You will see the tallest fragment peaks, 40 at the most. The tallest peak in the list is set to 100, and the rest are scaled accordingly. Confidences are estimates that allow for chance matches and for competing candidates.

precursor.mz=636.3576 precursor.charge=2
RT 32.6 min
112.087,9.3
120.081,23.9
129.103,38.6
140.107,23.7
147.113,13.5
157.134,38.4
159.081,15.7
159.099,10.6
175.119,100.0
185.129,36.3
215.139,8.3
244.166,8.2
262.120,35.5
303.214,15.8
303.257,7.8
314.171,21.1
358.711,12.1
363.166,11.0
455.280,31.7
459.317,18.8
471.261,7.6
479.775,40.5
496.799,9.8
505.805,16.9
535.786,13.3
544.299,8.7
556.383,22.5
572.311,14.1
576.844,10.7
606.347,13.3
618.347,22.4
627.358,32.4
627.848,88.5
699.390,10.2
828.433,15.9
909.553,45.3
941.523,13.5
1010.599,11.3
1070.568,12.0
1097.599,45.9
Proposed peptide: ALELEQERKR
Probability correct: 0.99
Other contenders: none in contention
Modifications: none
Formula: C53H94N18O18
Matched intensity: 58%
Bond coverage: 6 of 9
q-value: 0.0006
Protein: Moesin (MSN, P26038)
Neutral mass: 1270.701 Da
Stretches of unproven order: A1-L2, L4-E5, Q6-E7
Fragment annotation:
112.087,9.3 (R-NH3 immonium)
120.081,23.9 (unassigned)
129.103,38.6 (unassigned)
140.107,23.7 (unassigned)
147.113,13.5 (unassigned)
157.134,38.4 (a2)
159.081,15.7 (unassigned)
159.099,10.6 (unassigned)
175.119,100.0 (y1)
185.129,36.3 (b2)
215.139,8.3 (unassigned)
244.166,8.2 (unassigned)
262.120,35.5 (unassigned)
303.214,15.8 (y2)
303.257,7.8 (unassigned)
314.171,21.1 (b3)
358.711,12.1 (y5++)
363.166,11.0 (unassigned)
455.280,31.7 (unassigned)
459.317,18.8 (y3)
471.261,7.6 (y7-NH3++)
479.775,40.5 (y7++)
496.799,9.8 (unassigned)
505.805,16.9 (unassigned)
535.786,13.3 (y8-NH3++)
544.299,8.7 (y8++)
556.383,22.5 (unassigned)
572.311,14.1 (unassigned)
576.844,10.7 (unassigned)
606.347,13.3 (unassigned)
618.347,22.4 (unassigned)
627.358,32.4 (p-H2O++)
627.848,88.5 (p-NH3++)
699.390,10.2 (y5-NH3)
828.433,15.9 (y6-NH3)
909.553,45.3 (unassigned)
941.523,13.5 (y7-NH3)
1010.599,11.3 (unassigned)
1070.568,12.0 (y8-NH3)
1097.599,45.9 (b9)

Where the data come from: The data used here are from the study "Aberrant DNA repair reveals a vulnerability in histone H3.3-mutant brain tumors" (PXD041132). The sample analysed here came from Homo sapiens. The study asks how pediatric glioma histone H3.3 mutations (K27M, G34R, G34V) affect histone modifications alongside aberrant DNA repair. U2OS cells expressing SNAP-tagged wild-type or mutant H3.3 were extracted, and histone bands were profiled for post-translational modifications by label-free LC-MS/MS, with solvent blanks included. The sample: strain: U2OS; material: cells (histone gel bands from total extract). The peptides come from proteins digested with trypsin. Tandem mass spectra were obtained on Q Exactive HF by means of HCD fragmentation.